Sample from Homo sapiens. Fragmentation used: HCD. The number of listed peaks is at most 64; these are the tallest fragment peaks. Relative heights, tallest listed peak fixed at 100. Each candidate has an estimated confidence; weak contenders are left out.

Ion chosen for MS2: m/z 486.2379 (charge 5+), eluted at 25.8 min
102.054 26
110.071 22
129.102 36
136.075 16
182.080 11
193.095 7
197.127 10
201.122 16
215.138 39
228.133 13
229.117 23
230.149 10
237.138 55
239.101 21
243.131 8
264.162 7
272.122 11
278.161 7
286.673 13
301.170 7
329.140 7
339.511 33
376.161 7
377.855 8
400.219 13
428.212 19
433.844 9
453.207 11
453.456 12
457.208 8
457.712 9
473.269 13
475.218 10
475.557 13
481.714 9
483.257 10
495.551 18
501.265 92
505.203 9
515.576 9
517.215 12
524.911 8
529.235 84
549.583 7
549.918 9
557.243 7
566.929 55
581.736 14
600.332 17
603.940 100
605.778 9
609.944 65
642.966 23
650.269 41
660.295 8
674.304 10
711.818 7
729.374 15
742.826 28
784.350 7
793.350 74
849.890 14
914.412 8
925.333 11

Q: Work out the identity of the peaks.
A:
102.054 → Imm-E
110.071 → Imm-H
136.075 → Imm-Y
182.080 → y1
197.127 → internal IT-H2O
201.122 → internal VE-CO
215.138 → internal IT
229.117 → internal VE
230.149 → b2
239.101 → y2
243.131 → internal EI
272.122 → internal DGV
376.161 → y3
400.219 → internal KDGV
433.844 → y10^3+
473.269 → a5
483.257 → b5-H2O
495.551 → y12^3+
501.265 → b5
505.203 → y4
517.215 → y8^2+
529.235 → y13^3+
566.929 → y14^3+
581.736 → y9^2+
600.332 → b6
609.944 → y15^3+
642.966 → y16^3+
650.269 → y10^2+
729.374 → b7
742.826 → y12^2+
784.350 → y13-H2O^2+
793.350 → y13^2+
849.890 → y14^2+
914.412 → y15^2+

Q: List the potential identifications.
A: TKDGVVEITGKHEERQDEHGY
Assignment confidence: 99%